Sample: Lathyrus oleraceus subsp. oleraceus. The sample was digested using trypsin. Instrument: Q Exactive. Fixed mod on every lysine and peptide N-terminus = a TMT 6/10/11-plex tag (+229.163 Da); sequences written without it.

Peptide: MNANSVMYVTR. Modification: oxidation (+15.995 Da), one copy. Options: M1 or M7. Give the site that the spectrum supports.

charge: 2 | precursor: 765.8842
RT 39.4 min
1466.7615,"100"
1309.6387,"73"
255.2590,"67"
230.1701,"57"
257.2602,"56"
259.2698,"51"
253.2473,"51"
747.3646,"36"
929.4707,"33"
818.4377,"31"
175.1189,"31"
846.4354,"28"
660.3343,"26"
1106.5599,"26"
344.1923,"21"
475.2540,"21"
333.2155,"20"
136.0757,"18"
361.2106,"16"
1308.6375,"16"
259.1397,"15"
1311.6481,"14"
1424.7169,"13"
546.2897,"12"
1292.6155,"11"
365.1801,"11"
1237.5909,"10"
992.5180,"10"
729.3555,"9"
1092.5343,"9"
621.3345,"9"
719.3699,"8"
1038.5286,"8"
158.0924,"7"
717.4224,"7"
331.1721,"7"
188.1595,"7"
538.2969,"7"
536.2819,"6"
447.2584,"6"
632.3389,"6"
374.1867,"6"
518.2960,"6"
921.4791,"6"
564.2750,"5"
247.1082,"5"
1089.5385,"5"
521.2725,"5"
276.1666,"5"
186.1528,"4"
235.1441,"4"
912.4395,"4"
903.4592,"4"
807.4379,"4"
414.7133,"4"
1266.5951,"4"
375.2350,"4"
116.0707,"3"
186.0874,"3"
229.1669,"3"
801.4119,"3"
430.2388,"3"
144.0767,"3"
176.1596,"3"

Answer: M7 (MNANSVM(ox)YVTR). For b4 at 660.3343, b5 at 747.3646 and b6 at 846.4354, M7 gives a match and placement on M1 gives none.

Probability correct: 99%
Matched peaks: 136.0757 is imm. Y, 158.0924 is y1-NH3, 175.1189 is y1, 230.1701 is cleaved tag, 259.1397 is y2-NH3, 276.1666 is y2, 333.2155 is a1, 361.2106 is b1, 375.2350 is y3, 447.2584 is a2, 475.2540 is b2, 518.2960 is a3, 521.2725 is y4-NH3, 538.2969 is y4, 546.2897 is b3, 621.3345 is y5-CH4SO, 632.3389 is a4, 660.3343 is b4, 719.3699 is a5, 729.3555 is b5-H2O, 747.3646 is b5, 807.4379 is y7-CH4SO, 818.4377 is a6, 846.4354 is b6, 921.4791 is y8-CH4SO, 929.4707 is b7-CH4SO, 992.5180 is y9-CH4SO, 1092.5343 is b8-CH4SO, 1106.5599 is y10-CH4SO, 1237.5909 is b9-H2O